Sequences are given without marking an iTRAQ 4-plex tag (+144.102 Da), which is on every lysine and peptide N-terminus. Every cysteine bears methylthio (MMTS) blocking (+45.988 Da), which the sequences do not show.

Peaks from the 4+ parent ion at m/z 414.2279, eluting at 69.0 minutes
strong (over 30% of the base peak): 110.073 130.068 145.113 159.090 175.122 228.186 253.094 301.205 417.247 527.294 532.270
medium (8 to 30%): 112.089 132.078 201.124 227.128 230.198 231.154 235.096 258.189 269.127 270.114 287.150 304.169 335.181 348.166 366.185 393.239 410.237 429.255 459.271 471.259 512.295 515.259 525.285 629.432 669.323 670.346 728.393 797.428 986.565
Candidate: IGPDWKHDLER
Est. probability: 0.99
Modifications: only the fixed ones
Precursor mass error: -3.2 ppm
Explained intensity: 48%
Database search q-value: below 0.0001
Protein match: Alpha-1,4 glucan phosphorylase (DN052_05635, A0A2W1KJH2)
Residues: 501-511
Protein's organism: Acidithiobacillus ferrooxidans
Residues the ladder does not order: P3-D4, L9-E10
Interpreted peaks: 175.12 y1, 417.25 y3, 532.27 y4, 669.32 y5, 471.26 y6 2+, 670.35 y9 2+, 258.19 b1, 527.29 b4, 230.20 a1, 253.09 internal HD, 525.29 internal KHD, 110.07 imm H, 159.09 imm W

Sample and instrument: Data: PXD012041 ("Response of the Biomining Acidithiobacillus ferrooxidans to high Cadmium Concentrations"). Organism of origin: Acidithiobacillus ferrooxidans ATCC 53993. Experimental condition: strain: ATCC 53993; material: cells; itraq mix: control (114), adapted to 100 mM CdSO4 (115), 60 min shock in 75 mM CdSO4 (116). Protein digestion was performed with trypsin. Which instrument? TripleTOF 5600.